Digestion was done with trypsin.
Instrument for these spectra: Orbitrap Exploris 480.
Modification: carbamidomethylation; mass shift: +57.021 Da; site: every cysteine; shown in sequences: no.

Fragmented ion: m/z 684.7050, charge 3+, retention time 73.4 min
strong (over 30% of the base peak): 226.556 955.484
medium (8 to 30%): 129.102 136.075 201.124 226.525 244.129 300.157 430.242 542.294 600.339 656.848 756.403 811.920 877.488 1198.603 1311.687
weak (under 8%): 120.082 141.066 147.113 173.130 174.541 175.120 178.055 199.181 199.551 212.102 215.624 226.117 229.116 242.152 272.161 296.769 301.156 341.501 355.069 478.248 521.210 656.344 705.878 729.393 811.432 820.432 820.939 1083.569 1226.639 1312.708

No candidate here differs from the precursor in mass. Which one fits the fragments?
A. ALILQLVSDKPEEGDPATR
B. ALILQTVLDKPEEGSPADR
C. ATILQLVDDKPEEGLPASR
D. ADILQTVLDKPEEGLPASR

Choose D, ADILQTVLDKPEEGLPASR.

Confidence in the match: 99%
Annotation: 955.484 (y9+) | 300.157 (b3+) | 811.920 (b15++) | 430.242 (y4+) | 201.124 (int. TV) | 244.129 (int. DK) | 600.339 (y6+) | 542.294 (y10++) | 1198.603 (y11+) | 756.403 (y14++) | 1311.687 (y12+) | 656.848 (y12++ isotope) | 1083.569 (y10+) | 820.939 (y15++ isotope) | 705.878 (y13++) | 478.248 (y9++) | 656.344 (y12++) | 272.161 (y5++) | 811.432 (y15-H2O++) | 215.624 (y4++) | 729.393 (y7+) | 820.432 (y15++) | 173.130 (int. TV-CO) | 175.120 (y1+) | 229.116 (int. DI)